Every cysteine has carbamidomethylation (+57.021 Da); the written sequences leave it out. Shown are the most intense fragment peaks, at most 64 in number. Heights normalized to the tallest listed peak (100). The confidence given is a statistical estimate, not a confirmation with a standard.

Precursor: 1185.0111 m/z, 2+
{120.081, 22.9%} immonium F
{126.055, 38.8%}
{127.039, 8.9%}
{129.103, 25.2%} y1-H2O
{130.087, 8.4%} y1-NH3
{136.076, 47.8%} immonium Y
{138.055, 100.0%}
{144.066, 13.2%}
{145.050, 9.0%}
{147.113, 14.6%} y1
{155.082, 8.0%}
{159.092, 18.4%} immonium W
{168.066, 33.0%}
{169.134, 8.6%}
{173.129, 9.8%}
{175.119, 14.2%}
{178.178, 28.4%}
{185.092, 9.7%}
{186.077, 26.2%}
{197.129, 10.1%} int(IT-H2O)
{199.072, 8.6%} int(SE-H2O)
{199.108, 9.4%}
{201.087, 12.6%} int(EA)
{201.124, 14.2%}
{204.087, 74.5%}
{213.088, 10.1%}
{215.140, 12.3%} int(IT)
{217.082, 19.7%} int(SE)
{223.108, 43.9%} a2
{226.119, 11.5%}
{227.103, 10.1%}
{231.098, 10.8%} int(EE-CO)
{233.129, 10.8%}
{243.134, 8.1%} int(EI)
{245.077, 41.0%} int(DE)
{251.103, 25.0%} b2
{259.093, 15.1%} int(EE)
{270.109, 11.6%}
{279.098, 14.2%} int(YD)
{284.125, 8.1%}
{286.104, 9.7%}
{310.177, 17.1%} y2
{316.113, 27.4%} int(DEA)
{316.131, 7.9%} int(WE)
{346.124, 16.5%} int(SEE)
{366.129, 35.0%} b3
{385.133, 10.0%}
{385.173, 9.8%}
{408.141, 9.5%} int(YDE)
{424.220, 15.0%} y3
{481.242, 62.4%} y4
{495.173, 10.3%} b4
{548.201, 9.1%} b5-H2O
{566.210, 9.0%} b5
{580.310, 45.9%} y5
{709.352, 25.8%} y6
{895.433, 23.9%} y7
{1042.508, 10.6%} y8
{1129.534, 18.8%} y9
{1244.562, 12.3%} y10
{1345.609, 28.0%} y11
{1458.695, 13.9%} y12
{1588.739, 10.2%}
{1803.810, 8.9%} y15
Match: SYDEASEEITDSFWEVGNYK
Conf.: 0.99
PTMs: none
Monoisotopic mass: 2368.0019 Da
Intensity explained: 60%
Backbone bonds with an ion: 16 of 19
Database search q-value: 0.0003
Protein match: Protein kinase C and casein kinase substrate in neurons protein 1 (Pacsin1, Q61644)
Position in protein: 4-23
Taxon: Mus musculus

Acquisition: Proteins reduced (DTT), alkylated (iodoacetamide), trypsin digested twice, desalted on C18/HLB; intact glycopeptides enriched by Oasis MAX and/or ZIC-HILIC in different orders; some treated with exoglycosidases; LC-MS/MS on Orbitrap Fusion Lumos with stepped collision energy. Sample conditions: organism: Mus musculus; material: brain; treatment: sialidase. The digestion used trypsin. These are HCD spectra acquired on Orbitrap Fusion Lumos.